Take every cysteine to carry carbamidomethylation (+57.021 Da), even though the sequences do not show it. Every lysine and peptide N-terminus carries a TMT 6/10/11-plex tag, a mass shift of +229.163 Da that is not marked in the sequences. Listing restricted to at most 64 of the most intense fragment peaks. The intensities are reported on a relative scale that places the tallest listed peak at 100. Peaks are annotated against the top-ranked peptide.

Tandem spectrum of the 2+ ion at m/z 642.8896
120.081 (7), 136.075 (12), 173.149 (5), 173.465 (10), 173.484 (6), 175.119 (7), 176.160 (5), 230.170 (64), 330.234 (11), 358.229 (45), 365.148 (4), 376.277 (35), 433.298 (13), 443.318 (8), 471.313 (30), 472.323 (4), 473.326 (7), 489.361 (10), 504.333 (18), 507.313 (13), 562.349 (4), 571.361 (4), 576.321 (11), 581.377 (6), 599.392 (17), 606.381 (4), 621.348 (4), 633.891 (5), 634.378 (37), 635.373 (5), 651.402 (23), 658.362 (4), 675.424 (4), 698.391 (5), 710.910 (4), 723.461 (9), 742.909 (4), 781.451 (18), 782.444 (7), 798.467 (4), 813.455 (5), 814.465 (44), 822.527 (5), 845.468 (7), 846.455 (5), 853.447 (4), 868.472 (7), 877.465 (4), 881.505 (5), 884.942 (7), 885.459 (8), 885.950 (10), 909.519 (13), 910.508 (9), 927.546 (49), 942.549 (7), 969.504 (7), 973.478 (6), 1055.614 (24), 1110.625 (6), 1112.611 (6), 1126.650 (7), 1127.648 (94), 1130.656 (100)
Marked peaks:
imm(F)	120.08
imm(Y)	136.08
cleaved tag	230.17
a1	330.23
b1	358.23
y1	376.28
y2	433.30
a2	443.32
b2	471.31
a3	606.38
precursor-H2O++	633.89
b3	634.38
y4	651.40
y5	814.47
y6	927.55
Top hit: QLYAFGK (0.50) or QLYFAGK (0.40)
Two adjacent residues could be the other way round.
Measured neutral mass: 1283.765 Da

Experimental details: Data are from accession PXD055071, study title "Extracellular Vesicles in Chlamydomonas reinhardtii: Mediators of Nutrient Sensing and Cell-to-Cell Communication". The origin of the sample is Chlamydomonas reinhardtii. Sample details: material: extracellular vesicles from culture medium. enzyme=trypsin. Fragment spectra were generated by HCD and measured on Orbitrap Fusion.